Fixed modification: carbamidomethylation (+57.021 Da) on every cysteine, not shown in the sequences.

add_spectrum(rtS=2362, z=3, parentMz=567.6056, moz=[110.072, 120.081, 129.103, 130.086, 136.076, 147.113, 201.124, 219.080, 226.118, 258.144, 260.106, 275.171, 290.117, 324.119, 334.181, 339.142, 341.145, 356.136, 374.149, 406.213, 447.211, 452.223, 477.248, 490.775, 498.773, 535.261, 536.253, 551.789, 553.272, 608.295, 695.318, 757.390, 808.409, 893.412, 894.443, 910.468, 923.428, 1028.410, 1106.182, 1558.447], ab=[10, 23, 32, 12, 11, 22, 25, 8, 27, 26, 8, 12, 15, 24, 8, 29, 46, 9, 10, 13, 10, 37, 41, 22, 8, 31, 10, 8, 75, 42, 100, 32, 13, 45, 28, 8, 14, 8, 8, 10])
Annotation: y(1) at 147.113; y(2) at 275.171; y(3) at 406.213; y(4) at 477.248; y(5) at 608.295; y(6) at 695.318; y(7) at 808.409; y(8) at 923.428; b(3) at 339.142; b(4) at 452.223; b(5) at 553.272; b(8) at 893.412; b(8)++ at 447.211; y(1)-H2O at 129.103; y(1)-NH3 at 130.086; y(2)-NH3 at 258.144; b(5)-H2O at 535.261; b(5)-NH3 at 536.253; internal LS at 201.124; internal SM at 219.080; internal PQ at 226.118; internal MQ at 260.106; internal SMA at 290.117; internal PQD at 341.145; imm. H at 110.072
Interpretation: NSHITPQDLSMAMQK, 99%
Mods: none
Calculated monoisotopic mass: 1699.8022 Da
Share of listed intensity explained: 76%
Neutral mass: 1699.795 Da
Order not shown by the fragments: N1-H3, P6-Q7

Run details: Origin (species): Homo sapiens. Precursor fragmentation: HCD.